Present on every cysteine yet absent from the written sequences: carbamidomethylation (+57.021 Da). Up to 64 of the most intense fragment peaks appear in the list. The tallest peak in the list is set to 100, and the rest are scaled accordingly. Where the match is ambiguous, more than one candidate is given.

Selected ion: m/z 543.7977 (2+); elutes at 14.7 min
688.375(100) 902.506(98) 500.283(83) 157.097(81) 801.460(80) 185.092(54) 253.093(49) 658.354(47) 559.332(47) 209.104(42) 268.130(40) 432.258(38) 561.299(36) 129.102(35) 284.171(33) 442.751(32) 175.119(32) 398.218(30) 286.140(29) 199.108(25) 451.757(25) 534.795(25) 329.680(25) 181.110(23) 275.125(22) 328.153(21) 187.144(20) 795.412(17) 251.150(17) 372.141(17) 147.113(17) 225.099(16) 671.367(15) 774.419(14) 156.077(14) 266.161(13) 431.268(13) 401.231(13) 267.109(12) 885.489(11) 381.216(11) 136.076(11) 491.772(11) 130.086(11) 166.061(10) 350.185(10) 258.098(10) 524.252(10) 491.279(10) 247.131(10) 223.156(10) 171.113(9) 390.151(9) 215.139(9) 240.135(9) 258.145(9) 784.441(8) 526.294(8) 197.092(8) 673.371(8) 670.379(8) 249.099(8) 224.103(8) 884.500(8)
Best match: SPTLEQQRK - 99%
Mods: none
Formula: C45H79N15O16
Calculated mass: 1085.5829 Da
Error: -1.9 ppm
Explained intensity: 56%
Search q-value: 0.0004
Specificity: one end was not made by the enzyme
Ion assignments: 129.102: y1-H2O, 130.086: y1-NH3, 147.113: y1, 157.097: a2, 171.113: int PT-CO, 185.092: b2, 187.144: int TL-CO, 199.108: int PT, 215.139: int TL, 258.145: a3, 268.130: b3-H2O, 286.140: b3, 381.216: b4-H2O, 401.231: y6^2+, 442.751: y7-H2O^2+, 451.757: y7^2+, 491.279: y8-H2O^2+, 491.772: y8-NH3^2+, 500.283: y8^2+, 534.795: prec-H2O^2+, 559.332: y4, 688.375: y5, 801.460: y6, 884.500: y7-H2O, 902.506: y7

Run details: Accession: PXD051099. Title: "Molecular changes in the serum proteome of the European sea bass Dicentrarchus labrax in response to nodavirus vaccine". The sample was prepared from Dicentrarchus labrax. Recorded for this sample: material: blood serum. Protease: trypsin. What were the spectra measured on? Orbitrap Exploris 480.